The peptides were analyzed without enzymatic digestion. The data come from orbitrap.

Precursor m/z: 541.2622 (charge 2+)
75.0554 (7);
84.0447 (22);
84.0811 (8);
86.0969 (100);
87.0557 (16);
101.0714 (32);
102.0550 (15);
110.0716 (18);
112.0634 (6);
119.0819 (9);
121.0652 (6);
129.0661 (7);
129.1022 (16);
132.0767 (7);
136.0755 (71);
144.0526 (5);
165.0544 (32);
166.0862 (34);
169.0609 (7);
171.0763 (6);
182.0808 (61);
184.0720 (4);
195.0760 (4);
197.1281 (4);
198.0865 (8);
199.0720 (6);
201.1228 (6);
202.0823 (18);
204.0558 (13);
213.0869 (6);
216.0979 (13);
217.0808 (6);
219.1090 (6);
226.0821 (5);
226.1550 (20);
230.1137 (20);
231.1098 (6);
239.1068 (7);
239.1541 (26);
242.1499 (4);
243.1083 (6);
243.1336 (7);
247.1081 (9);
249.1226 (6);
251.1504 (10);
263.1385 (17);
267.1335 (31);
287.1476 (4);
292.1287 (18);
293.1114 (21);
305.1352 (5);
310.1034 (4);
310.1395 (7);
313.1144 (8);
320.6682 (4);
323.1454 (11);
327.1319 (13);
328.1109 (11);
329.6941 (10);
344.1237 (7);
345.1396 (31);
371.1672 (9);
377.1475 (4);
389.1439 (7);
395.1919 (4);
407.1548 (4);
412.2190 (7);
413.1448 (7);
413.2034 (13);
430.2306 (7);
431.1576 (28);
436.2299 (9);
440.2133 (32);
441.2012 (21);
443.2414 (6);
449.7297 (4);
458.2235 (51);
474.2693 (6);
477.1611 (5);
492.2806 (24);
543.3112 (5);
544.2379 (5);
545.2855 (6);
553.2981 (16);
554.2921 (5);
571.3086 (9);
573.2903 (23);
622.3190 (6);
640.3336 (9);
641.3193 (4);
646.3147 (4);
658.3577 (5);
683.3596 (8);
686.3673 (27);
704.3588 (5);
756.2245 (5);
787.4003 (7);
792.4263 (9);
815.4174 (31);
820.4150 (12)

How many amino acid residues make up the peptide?
Residues: 9.

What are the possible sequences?
QSEIISNQY
P(correct): 0.99
Also possible: none in contention

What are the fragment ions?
[(84.0447, "immonium E-H2O"), (86.0969, "immonium L/I"), (87.0557, "immonium N"), (101.0714, "a1+"), (102.0550, "immonium E"), (136.0755, "immonium Y"), (182.0808, "y1+"), (198.0865, "b2-H2O+"), (199.0720, "b2-NH3+"), (216.0979, "b2+"), (292.1287, "y2-H2O+"), (293.1114, "y2-NH3+"), (310.1395, "y2+"), (327.1319, "b3-H2O+"), (328.1109, "b3-NH3+"), (345.1396, "b3+"), (407.1548, "y3-NH3+"), (430.2306, "a4+"), (440.2133, "b4-H2O+"), (441.2012, "b4-NH3+"), (458.2235, "b4+"), (543.3112, "a5+"), (553.2981, "b5-H2O+"), (571.3086, "b5+"), (640.3336, "b6-H2O+"), (641.3193, "b6-NH3+")]
Likely also present: GQHLHLETF [z=2] - y1+ 166.0862, y2+ 267.1335, b3+ 323.1454, b4+ 436.2299, b5+ 573.2903, y5+ 646.3147, b6+ 686.3673, b7+ 815.4174